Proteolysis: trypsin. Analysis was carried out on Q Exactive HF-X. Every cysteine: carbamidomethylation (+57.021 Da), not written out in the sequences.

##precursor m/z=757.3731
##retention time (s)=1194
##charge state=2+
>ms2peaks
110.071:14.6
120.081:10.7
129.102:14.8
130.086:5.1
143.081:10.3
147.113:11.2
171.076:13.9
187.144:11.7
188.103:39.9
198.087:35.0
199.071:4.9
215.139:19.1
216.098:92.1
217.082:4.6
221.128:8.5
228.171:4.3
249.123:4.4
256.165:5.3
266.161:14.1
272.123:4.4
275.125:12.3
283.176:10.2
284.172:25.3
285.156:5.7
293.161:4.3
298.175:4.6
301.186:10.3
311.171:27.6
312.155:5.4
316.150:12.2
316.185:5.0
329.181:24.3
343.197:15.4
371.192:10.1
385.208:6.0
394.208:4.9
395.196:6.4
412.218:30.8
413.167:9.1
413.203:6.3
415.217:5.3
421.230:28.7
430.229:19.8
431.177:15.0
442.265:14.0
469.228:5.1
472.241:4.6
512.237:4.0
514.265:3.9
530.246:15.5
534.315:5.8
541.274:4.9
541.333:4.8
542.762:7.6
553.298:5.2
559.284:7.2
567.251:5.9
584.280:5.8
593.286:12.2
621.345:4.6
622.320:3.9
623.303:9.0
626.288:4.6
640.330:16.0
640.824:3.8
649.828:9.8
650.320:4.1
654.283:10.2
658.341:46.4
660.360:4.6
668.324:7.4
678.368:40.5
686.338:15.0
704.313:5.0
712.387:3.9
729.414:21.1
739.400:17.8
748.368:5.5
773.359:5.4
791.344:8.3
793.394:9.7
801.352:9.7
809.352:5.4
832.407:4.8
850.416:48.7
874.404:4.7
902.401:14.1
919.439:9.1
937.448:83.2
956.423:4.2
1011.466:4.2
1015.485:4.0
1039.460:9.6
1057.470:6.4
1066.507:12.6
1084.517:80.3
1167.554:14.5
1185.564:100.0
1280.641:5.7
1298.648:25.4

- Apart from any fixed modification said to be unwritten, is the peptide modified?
  Modifications to report: none.

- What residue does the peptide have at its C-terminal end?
  K, lysine.

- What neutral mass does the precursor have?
  1512.732 Da = 2 × (m/z − 1.00728).

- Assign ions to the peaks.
  y1 +K 147.11
y2 +H 284.17
y3 +H 421.23
y4 +L 534.32
y5 +S 621.35
y6 +G 678.37
y7 +D 793.39
y8 +G 850.42
y9 +S 937.45
y9^2+ 469.23
y10 +F 1084.52
y10^2+ 542.76
y11 +T 1185.56
y11^2+ 593.29
y12 +L 1298.65
y12^2+ 649.83
b2 +NT 216.10
b3 +L 329.18
b4 +T 430.23
y1-H2O 129.10
y1-NH3 130.09
y2-H2O 266.16
y6-H2O 660.36
y8-H2O 832.41
y9-H2O 919.44
y10-H2O 1066.51
y11-H2O 1167.55
y11-H2O^2+ 584.28
y12-H2O 1280.64
y12-H2O^2+ 640.82
b2-H2O 198.09
b2-NH3 199.07
b3-H2O 311.17
b3-NH3 312.16
b4-H2O 412.22
b4-NH3 413.20
b5-H2O 559.28
a2 188.10
a3 301.19
precursor-H2O^2+ 748.37
internal TL-CO 187.14
internal TL 215.14
internal TF-CO 221.13
internal TF 249.12
internal HH 275.13
internal TLT-H2O 298.18
internal TLT 316.19
Imm-H 110.07
Imm-F 120.08

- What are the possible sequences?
  NTLTFSGDGSLHHK
Reliability: near certain
Next best: none close

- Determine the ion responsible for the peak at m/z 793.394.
  The annotation at m/z 793.394 is y7, which stands for the last 7 residues (DGSLHHK), charge 1+.

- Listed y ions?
  y1, y2, y3, y4, y5, y6, y7, y8, y9, y10, y11 and y12.

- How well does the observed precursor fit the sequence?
  The calculated value is m/z 757.3733, and the resulting error is -0.3 ppm.

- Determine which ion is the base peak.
  The signal at m/z 1185.564 is annotated y11: the last 11 residues (TFSGDGSLHHK), charge 1+.